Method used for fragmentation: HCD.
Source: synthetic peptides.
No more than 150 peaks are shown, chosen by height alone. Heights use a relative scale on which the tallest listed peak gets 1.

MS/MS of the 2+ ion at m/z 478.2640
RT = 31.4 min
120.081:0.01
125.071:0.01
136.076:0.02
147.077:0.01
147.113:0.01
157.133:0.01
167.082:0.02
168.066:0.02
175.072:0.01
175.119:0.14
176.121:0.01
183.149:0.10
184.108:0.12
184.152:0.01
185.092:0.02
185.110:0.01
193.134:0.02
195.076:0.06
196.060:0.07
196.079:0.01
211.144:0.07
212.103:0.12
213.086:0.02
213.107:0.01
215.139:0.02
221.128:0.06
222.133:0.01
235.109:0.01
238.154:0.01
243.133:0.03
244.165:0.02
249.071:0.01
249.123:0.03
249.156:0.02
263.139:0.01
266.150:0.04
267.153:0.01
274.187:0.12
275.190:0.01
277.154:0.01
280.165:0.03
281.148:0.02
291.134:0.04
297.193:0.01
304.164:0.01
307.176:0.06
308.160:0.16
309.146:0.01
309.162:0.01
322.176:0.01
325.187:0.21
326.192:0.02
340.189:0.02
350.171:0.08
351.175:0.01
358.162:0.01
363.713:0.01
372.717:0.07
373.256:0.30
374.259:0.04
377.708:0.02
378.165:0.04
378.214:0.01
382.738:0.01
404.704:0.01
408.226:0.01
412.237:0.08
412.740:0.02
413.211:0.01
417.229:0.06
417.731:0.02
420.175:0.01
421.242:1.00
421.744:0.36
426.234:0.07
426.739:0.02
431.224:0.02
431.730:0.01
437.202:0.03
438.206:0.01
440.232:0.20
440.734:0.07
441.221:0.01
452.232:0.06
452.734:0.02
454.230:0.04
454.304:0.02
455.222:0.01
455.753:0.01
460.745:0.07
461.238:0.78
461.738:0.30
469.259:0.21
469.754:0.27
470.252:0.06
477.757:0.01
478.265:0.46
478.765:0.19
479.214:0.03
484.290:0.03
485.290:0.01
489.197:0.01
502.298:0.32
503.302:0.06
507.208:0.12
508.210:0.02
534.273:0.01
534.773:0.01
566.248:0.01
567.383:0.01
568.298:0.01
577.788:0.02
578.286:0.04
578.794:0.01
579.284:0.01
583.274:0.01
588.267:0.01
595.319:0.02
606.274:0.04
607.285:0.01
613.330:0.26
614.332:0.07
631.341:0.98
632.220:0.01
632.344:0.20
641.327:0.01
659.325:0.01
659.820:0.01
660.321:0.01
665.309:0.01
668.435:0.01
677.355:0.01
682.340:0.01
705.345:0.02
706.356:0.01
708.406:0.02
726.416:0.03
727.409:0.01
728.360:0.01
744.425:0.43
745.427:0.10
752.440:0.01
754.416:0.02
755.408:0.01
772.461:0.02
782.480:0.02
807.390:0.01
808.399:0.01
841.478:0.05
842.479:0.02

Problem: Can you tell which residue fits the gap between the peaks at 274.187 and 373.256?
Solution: Spacing 99.069 -> valine (V), residue mass 99.068.

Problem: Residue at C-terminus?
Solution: Arginine (R)

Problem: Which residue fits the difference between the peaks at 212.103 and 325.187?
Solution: The observed gap, 113.084, agrees with the residue mass of leucine or isoleucine (L/I), 113.084.

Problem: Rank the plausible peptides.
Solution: NPIEEVVR (0.99)

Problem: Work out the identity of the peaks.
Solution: 175.119 [y1], 176.121 [y1 isotope], 183.149 [PI-CO internal], 184.108 [a2], 184.152 [PI-CO internal isotope], 185.110 [a2 isotope], 195.076 [b2-NH3], 196.079 [b2-NH3 isotope], 211.144 [PI internal], 212.103 [b2], 213.107 [b2 isotope], 215.139 [IE-CO internal], 243.133 [IE internal], 274.187 [y2], 275.190 [y2 isotope], 297.193 [a3], 307.176 [b3-H2O], 308.160 [b3-NH3], 309.162 [b3-NH3 isotope], 322.176 [PIE-H2O internal], 325.187 [b3], 326.192 [b3 isotope], 340.189 [PIE internal], 358.162 [EEV internal], 363.713 [y6-H2O++], 372.717 [y6++], 373.256 [y3], 374.259 [y3 isotope], 412.237 [y7-H2O++], 412.740 [y7-H2O++ isotope], 421.242 [y7++], 421.744 [y7++ isotope], 426.234 [a4], 437.202 [b4-NH3], 438.206 [b4-NH3 isotope], 454.230 [b4], 469.259 [precursor-H2O++], 469.754 [precursor-NH3++], 470.252 [precursor-NH3++ isotope], 478.265 [precursor++], 478.765 [precursor++ isotope], 484.290 [y4-H2O], 485.290 [y4-H2O isotope], 502.298 [y4], 503.302 [y4 isotope], 566.248 [b5-NH3], 568.298 [PIEEV internal], 583.274 [b5], 613.330 [y5-H2O], 614.332 [y5-H2O isotope], 631.341 [y5], 632.344 [y5 isotope], 665.309 [b6-NH3], 682.340 [b6], 726.416 [y6-H2O], 744.425 [y6], 745.427 [y6 isotope], 841.478 [y7], 842.479 [y7 isotope]

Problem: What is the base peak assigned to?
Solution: The peak at m/z 421.242 is the ion y7++, which here means the last 7 residues (PIEEVVR), charge 2+.

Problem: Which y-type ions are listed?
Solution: y1, y2, y3, y4, y5, y6 and y7.

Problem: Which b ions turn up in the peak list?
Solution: b2, b3, b4, b5 and b6.

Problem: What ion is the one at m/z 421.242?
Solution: m/z 421.242, ion y7++, the last 7 residues (PIEEVVR), charge 2+.